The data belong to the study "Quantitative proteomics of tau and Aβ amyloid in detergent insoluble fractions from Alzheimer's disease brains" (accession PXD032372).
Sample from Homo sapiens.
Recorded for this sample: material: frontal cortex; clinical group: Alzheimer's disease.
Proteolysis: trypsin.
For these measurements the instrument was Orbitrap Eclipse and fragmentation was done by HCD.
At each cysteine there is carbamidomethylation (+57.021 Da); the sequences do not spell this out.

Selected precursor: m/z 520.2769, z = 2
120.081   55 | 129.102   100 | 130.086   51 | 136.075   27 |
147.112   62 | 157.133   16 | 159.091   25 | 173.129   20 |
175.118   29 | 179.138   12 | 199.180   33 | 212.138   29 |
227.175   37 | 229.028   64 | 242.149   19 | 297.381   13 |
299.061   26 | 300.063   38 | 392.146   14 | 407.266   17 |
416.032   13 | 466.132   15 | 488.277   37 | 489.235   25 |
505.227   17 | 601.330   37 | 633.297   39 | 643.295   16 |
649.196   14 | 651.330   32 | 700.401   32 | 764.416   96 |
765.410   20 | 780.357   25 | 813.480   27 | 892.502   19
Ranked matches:
- M[Oxidation]KLEDFIK 99%
Modifications: oxidation on M1; Theoretical neutral mass: 1038.5420 Da; Precursor mass error: -2.6 ppm; Matched intensity: 51%; Bonds covered: 6 of 7; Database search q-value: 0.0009; Taxon: Homo sapiens; Observed mass: 1038.539 Da
Peaks accounted for: y(1) at 147.112, y(3) at 407.266, y(5) at 651.330, y(6) at 764.416, y(7) at 892.502, b(5) at 633.297, b(6) at 780.357, y(1)-H2O at 129.102, y(1)-NH3 at 130.086, b(2)-CH4SO at 212.138, precursor-CH4SO^2+ at 488.277, EDF internal at 392.146, LEDF internal at 505.227, imm(F) at 120.081